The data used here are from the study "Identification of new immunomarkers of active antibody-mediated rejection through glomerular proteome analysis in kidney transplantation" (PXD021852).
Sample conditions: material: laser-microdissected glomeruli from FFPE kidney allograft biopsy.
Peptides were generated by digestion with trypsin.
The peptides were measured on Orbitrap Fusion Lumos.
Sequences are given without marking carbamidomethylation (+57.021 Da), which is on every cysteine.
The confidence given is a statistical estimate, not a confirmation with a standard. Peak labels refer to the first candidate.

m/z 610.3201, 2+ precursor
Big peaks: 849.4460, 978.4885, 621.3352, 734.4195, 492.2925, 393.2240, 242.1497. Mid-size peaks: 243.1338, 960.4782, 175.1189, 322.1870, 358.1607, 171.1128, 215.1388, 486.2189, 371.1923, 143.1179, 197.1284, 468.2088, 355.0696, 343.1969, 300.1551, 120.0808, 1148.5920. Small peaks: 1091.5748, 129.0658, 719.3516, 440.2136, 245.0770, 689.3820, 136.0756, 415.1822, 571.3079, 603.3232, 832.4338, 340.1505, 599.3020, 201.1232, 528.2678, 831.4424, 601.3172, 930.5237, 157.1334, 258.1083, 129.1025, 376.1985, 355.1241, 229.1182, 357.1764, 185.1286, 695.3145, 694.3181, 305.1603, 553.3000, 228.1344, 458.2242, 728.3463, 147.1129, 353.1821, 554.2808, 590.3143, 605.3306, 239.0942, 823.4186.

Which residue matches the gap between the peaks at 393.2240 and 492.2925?
The peaks are 99.0685 apart, matching valine (V) with residue mass 99.0684.

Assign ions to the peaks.
* 120.0808 = immonium F
* 129.0658 = b2
* 143.1179 = int. GL-CO
* 171.1128 = int. GL
* 175.1189 = y1
* 201.1232 = int. DL-CO
* 215.1388 = int. LE-CO
* 229.1182 = int. DL
* 242.1497 = b3
* 243.1338 = int. LE
* 245.0770 = int. ED
* 300.1551 = int. GLE
* 305.1603 = y2-NH3
* 322.1870 = y2
* 340.1505 = int. LED-H2O
* 343.1969 = a4
* 353.1821 = b4-H2O
* 358.1607 = int. LED
* 371.1923 = b4
* 376.1985 = y3-NH3
* 393.2240 = y3
* 415.1822 = int. GLED
* 458.2242 = a5
* 468.2088 = b5-H2O
* 486.2189 = b5
* 492.2925 = y4
* 571.3079 = a6
* 599.3020 = b6
* 601.3172 = precursor-H2O++
* 621.3352 = y5
* 728.3463 = b7
* 734.4195 = y6
* 831.4424 = y7-H2O
* 849.4460 = y7
* 960.4782 = y8-H2O
* 978.4885 = y8
* 1091.5748 = y9
* 1148.5920 = y10

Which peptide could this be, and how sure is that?
AGLEDLQ(deam)VAFR (confidence 99%)